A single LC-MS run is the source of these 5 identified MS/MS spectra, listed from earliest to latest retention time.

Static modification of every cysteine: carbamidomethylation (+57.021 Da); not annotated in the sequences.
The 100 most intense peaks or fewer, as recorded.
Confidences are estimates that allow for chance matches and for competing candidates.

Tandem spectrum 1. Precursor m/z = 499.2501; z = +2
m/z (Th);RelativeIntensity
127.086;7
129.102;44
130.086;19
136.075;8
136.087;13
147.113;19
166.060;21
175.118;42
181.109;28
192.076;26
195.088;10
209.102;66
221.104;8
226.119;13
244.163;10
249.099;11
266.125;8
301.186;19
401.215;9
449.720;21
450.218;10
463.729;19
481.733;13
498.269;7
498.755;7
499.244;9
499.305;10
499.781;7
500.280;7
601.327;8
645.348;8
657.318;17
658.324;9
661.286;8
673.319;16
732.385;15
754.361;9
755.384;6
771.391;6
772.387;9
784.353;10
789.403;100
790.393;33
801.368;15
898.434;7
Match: AHGSFSHVR (firm)
Assigned peaks: {"175.118": "y1", "645.348": "y5", "732.385": "y6", "789.403": "y7", "463.729": "y8^2", "209.102": "b2", "266.125": "b3", "771.391": "y7-18", "772.387": "y7-17", "181.109": "a2", "195.088": "internal HG"}

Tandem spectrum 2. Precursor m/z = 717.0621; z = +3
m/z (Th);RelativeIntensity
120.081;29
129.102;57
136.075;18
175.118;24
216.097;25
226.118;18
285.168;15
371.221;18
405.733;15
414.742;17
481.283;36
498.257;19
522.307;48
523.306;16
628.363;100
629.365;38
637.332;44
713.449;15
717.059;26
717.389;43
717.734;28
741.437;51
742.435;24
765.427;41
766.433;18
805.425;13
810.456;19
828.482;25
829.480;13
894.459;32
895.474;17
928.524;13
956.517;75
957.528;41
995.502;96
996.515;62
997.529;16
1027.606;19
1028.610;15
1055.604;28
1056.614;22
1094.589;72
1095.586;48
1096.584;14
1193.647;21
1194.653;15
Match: RQPVFISQVVTEKDFLSR (firm)
Assigned peaks: {"175.118": "y1", "522.307": "y4", "637.332": "y5", "765.427": "y6", "894.459": "y7", "995.502": "y8", "498.257": "y8^2", "1094.589": "y9", "1193.647": "y10", "285.168": "b2", "481.283": "b4", "628.363": "b5", "741.437": "b6", "371.221": "b6^2", "828.482": "b7", "414.742": "b7^2", "956.517": "b8", "1055.604": "b9", "810.456": "b7-18", "405.733": "b7-18^2", "805.425": "b14-18^2", "713.449": "a6", "1027.606": "a9", "717.059": "p^3", "216.097": "internal SQ", "226.118": "internal QP", "120.081": "imm(F)", "523.306": "y4 isotope", "629.365": "b5 isotope", "717.389": "p^3 isotope", "742.435": "b6 isotope", "766.433": "y6 isotope", "829.480": "b7 isotope", "957.528": "b8 isotope", "1028.610": "a9 isotope", "1056.614": "b9 isotope", "1095.586": "y9 isotope", "1096.584": "y9 2nd isotope", "1194.653": "y10 isotope"}

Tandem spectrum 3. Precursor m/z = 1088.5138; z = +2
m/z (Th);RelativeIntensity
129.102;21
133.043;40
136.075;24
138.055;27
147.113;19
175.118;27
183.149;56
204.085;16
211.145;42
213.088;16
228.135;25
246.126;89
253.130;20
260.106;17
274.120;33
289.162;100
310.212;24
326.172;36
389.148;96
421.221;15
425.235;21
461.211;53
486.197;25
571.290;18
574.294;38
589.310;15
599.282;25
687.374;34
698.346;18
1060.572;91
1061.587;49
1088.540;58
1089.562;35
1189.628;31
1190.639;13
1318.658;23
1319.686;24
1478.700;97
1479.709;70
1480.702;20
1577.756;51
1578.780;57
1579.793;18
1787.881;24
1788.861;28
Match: CIDPIVCEEPYLLIGDNR (good)
Assigned peaks: {"175.118": "y1", "289.162": "y2", "461.211": "y4", "574.294": "y5", "687.374": "y6", "1060.572": "y9", "1189.628": "y10", "1318.658": "y11", "1478.700": "y12", "1577.756": "y13", "1787.881": "y15", "274.120": "b2", "389.148": "b3", "486.197": "b4", "599.282": "b5", "698.346": "b6", "133.043": "a1", "246.126": "a2", "571.290": "a5", "183.149": "internal PI-28", "211.145": "internal PI", "213.088": "internal DP", "260.106": "internal VC", "310.212": "internal PIV", "326.172": "internal IDP", "425.235": "internal DPIV", "136.075": "imm(Y)", "1190.639": "y10 isotope", "1479.709": "y12 isotope", "1480.702": "y12 2nd isotope"}

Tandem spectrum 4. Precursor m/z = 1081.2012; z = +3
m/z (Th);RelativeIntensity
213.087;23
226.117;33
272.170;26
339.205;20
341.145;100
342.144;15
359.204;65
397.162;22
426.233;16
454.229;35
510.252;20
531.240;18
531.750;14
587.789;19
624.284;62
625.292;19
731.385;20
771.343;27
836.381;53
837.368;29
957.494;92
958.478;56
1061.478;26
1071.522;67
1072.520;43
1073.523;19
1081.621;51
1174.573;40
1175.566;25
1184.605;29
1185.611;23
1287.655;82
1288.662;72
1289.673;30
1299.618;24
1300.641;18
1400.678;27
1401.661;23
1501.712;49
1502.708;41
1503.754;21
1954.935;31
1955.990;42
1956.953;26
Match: MQHLNPDPQLIPDQITTDINPECLVSPR (firm)
Assigned peaks: {"272.170": "y2", "359.204": "y3", "731.385": "y6", "957.494": "y8", "1071.522": "y9", "1184.605": "y10", "1299.618": "y11", "1400.678": "y12", "1501.712": "y13", "1954.935": "y17", "397.162": "b3", "510.252": "b4", "624.284": "b5", "836.381": "b7", "1061.478": "b9", "531.240": "b9^2", "1174.573": "b10", "587.789": "b10^2", "1287.655": "b11", "1300.641": "y23-18^2", "213.087": "internal PD", "226.117": "internal PQ", "341.145": "internal DPQ", "454.229": "internal DPQL", "625.292": "b5 isotope", "1072.520": "y9 isotope", "1073.523": "y9 2nd isotope", "1185.611": "y10 isotope", "1288.662": "b11 isotope", "1289.673": "b11 2nd isotope", "1502.708": "y13 isotope"}

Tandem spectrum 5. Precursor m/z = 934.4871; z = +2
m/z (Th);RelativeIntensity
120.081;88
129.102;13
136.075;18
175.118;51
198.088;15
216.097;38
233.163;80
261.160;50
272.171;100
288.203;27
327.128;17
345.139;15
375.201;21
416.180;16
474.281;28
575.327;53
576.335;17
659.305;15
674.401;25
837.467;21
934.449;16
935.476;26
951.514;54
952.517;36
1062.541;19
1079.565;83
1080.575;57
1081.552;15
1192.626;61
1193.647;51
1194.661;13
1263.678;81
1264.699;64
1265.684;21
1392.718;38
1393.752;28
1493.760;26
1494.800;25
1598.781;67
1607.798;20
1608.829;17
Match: FLNTEALQNYVTWLR (firm)
Assigned peaks: {"175.118": "y1", "288.203": "y2", "474.281": "y3", "575.327": "y4", "674.401": "y5", "837.467": "y6", "951.514": "y7", "1079.565": "y8", "1192.626": "y9", "1263.678": "y10", "1392.718": "y11", "1493.760": "y12", "1607.798": "y13", "261.160": "b2", "375.201": "b3", "1062.541": "y8-17", "659.305": "b6-17", "233.163": "a2", "198.088": "internal NT-18", "216.097": "internal NT", "327.128": "internal NTE-18", "345.139": "internal NTE", "120.081": "imm(F)", "136.075": "imm(Y)", "576.335": "y4 isotope", "952.517": "y7 isotope", "1080.575": "y8 isotope"}

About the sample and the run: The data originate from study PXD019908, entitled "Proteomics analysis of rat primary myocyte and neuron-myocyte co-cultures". The sample is from Rattus norvegicus. The study asks how sympathetic neurons affect cardiomyocyte network dynamics and conduction, using neonatal rat cardiomyocyte monocultures and sympathetic stellate neuron–cardiomyocyte co-cultures. Label-free proteomics compared co-cultures with myocyte monocultures. Only the co-culture runs are in this set. The proteins underwent trypsin digestion. Tandem mass spectra were obtained on Q Exactive.